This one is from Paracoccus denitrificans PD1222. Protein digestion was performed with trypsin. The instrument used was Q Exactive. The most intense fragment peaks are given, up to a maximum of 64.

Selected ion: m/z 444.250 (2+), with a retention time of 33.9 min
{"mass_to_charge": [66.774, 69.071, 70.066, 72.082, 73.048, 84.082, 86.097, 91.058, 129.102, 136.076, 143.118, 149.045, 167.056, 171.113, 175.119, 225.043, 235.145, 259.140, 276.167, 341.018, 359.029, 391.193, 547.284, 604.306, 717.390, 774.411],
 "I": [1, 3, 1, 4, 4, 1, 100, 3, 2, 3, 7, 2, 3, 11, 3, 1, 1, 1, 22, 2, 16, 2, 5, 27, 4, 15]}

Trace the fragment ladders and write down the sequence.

The 2+ precursor ion, m/z 444.250, has neutral mass 886.485 Da.

y series (read from the C-terminus; start 19.018, water plus a proton):
y1 175.119: +156.101 = R
y2 276.167: +101.048 = T
y3 391.193: +115.026 = D
y? 547.284: +156.091 = tentatively R, or G + V, order unknown
y? 604.306: +57.022 = G
y? 717.390: +113.084 = L/I
y? 774.411: +57.021 = G
MH+ - last y ion: 113.08 = L/I

So far the sequence reads LGLG{156.091}DTR, with masses in place of the unread parts. Each L may be isoleucine.

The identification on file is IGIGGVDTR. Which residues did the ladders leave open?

Gap 156.091 -> GV (156.090)
Calculated mass 886.487 Da; observed 886.485 Da.

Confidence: very high
Explained peaks: 72.08 (imm. V), 86.10 (imm. L/I), 143.12 (a2), 171.11 (b2), 175.12 (y1), 259.14 (y2-NH3), 276.17 (y2), 391.19 (y3), 547.28 (y5), 604.31 (y6), 717.39 (y7), 774.41 (y8)